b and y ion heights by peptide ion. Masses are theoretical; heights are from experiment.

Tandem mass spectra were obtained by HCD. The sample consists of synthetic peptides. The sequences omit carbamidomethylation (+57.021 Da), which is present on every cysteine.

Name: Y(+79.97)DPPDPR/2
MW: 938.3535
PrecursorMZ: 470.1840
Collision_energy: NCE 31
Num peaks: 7
175.119 3 y_1
242.629 3 y_4^2+
272.172 100 y_2
291.156 40 y_5^2+
359.064 2 b_2
484.251 11 y_4
581.304 22 y_5

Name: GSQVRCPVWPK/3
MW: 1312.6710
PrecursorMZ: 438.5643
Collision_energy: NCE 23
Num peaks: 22
145.061 17 b_2
147.113 3 y_1
244.166 15 y_2
264.648 3 b_5^2+
273.119 4 b_3
313.687 6 y_5^2+
344.663 5 b_6^2+
372.188 2 b_4
393.190 2 b_7^2+
393.702 2 y_6^2+
430.245 16 y_3
442.724 3 b_8^2+
471.753 29 y_7^2+
521.287 73 y_8^2+
528.289 2 b_5
529.313 3 y_4
535.764 2 b_9^2+
585.316 100 y_9^2+
626.366 18 y_5
628.832 2 y_10^2+
688.320 4 b_6
786.397 4 y_6

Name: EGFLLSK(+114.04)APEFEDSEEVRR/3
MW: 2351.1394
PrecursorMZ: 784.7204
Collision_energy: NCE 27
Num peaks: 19
175.119 2 y_1
187.071 5 b_2
334.140 20 b_3
388.206 4 y_6^2+
430.288 1 y_3
447.224 8 b_4
560.308 3 b_5
583.775 2 y_9^2+
696.823 25 y_11^2+
732.342 31 y_12^2+
775.406 6 y_6
853.411 24 y_13^2+
889.478 1 b_7
896.927 100 y_14^2+
897.415 83 b_15^2+
953.469 59 y_15^2+
960.515 2 b_8
1010.011 17 y_16^2+
1083.545 2 y_17^2+

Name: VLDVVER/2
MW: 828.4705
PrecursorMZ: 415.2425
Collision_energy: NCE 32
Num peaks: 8
175.119 19 y_1
213.160 10 b_2
304.162 4 y_2
328.187 8 b_3
403.230 12 y_3
502.298 35 y_4
617.325 100 y_5
730.409 26 y_6

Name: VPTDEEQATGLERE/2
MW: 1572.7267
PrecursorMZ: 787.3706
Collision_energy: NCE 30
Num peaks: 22
197.128 13 b_2
298.176 6 b_3
304.162 8 y_2
413.203 7 b_4
433.204 7 y_3
542.246 6 b_5
546.288 3 y_4
603.310 16 y_5
671.288 5 b_6
689.310 2 y_12^2+
704.357 21 y_6
713.844 3 b_13^2+
737.836 100 y_13^2+
775.394 22 y_7
799.347 3 b_7
870.384 2 b_8
903.453 15 y_8
1032.496 11 y_9
1161.538 7 y_10
1276.565 11 y_11
1377.613 17 y_12
1474.666 3 y_13

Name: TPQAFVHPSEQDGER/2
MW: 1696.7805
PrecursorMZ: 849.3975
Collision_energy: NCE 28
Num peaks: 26
175.119 7 y_1
199.108 3 b_2
327.166 4 b_3
361.183 27 y_3
398.203 15 b_4
459.202 2 y_8^2+
527.731 7 y_9^2+
545.272 18 b_5
604.269 5 y_5
644.340 20 b_6
650.799 6 y_11^2+
686.318 8 y_12^2+
733.311 3 y_6
750.347 15 y_13^2+
781.399 25 b_7
798.874 22 y_14^2+
820.343 7 y_7
878.452 2 b_8
917.396 100 y_8
1054.455 62 y_9
1153.523 22 y_10
1300.592 17 y_11
1337.612 7 b_12
1371.629 11 y_12
1499.687 3 y_13
1523.676 2 b_14

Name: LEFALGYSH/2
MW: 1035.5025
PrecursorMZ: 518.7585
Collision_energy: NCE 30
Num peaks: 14
156.077 29 y_1
243.109 42 y_2
243.134 100 b_2
288.642 2 y_5^2+
390.202 19 b_3
397.695 4 y_7^2+
406.172 12 y_3
461.239 10 b_4
463.194 64 y_4
576.278 61 y_5
631.345 11 b_6
647.315 42 y_6
794.383 81 y_7
923.426 13 y_8

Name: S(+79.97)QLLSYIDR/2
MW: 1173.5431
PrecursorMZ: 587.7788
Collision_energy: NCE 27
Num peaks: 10
175.119 7 y_1
290.146 5 y_2
296.064 20 b_2
403.230 7 y_3
409.148 29 b_3
522.232 2 b_4
566.293 20 y_4
653.325 81 y_5
766.409 100 y_6
879.493 37 y_7

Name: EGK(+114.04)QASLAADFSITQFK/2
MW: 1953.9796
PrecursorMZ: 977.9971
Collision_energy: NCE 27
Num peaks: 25
147.113 10 y_1
294.181 15 y_2
422.240 16 y_3
429.209 40 b_3
523.287 38 y_4
557.268 16 b_4
628.305 21 b_5
715.337 13 b_6
723.404 24 y_6
828.421 24 b_7
831.410 7 b_15^2+
870.472 28 y_7
884.965 27 y_15^2+
899.458 20 b_8
913.476 14 y_16^2+
970.495 12 b_9
985.499 44 y_8
1056.536 84 y_9
1085.522 15 b_10
1127.573 100 y_10
1232.591 10 b_11
1240.657 60 y_11
1327.689 98 y_12
1398.726 79 y_13
1526.785 34 y_14

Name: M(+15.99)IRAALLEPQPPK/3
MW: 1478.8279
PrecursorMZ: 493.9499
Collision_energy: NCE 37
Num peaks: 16
147.113 7 y_1
244.166 23 y_2
280.155 2 b_5^2+
283.668 6 y_5^2+
341.218 100 y_3
417.228 1 b_3
469.277 2 y_4
488.265 3 b_4
532.311 2 y_10^2+
559.302 23 b_5
566.330 15 y_5
672.386 41 b_6
695.372 3 y_6
785.470 12 b_7
808.456 2 y_7
914.513 3 b_8

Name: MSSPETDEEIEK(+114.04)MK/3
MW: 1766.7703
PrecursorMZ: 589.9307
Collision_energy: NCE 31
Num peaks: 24
147.113 14 y_1
219.080 16 b_2
278.153 18 y_2
306.112 4 b_3
381.713 9 y_5^2+
403.165 2 b_4
510.755 4 y_7^2+
520.291 39 y_3
532.207 7 b_5
618.792 3 y_9^2+
633.255 3 b_6
649.334 81 y_4
731.840 100 y_11^2+
748.282 10 b_7
762.418 50 y_5
775.356 24 y_12^2+
818.872 6 y_13^2+
877.324 7 b_8
891.460 29 y_6
1006.367 9 b_9
1020.503 13 y_7
1135.530 12 y_8
1236.578 17 y_9
1365.620 5 y_10

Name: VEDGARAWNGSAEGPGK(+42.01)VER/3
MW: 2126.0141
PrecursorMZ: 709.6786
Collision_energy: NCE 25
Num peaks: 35
175.119 5 y_1
229.118 29 b_2
304.162 9 y_2
344.145 3 b_3
364.208 57 y_6^2+
392.719 59 y_7^2+
403.230 14 y_3
457.241 9 y_8^2+
492.759 9 y_9^2+
500.236 4 b_9^2+
528.747 9 b_10^2+
572.263 12 b_11^2+
573.336 4 y_4
607.781 13 b_12^2+
630.357 11 y_5
672.302 18 b_13^2+
699.342 3 b_7
700.813 38 b_14^2+
727.410 78 y_6
784.431 92 y_7
828.416 4 y_15^2+
885.421 12 b_8
892.445 23 y_17^2+
913.474 53 y_8
949.959 100 y_18^2+
984.511 20 y_9
999.464 12 b_9
1014.480 23 y_19^2+
1056.486 10 b_10
1128.564 4 y_11
1143.518 13 b_11
1214.555 18 b_12
1242.607 3 y_12
1343.597 18 b_13
1400.619 14 b_14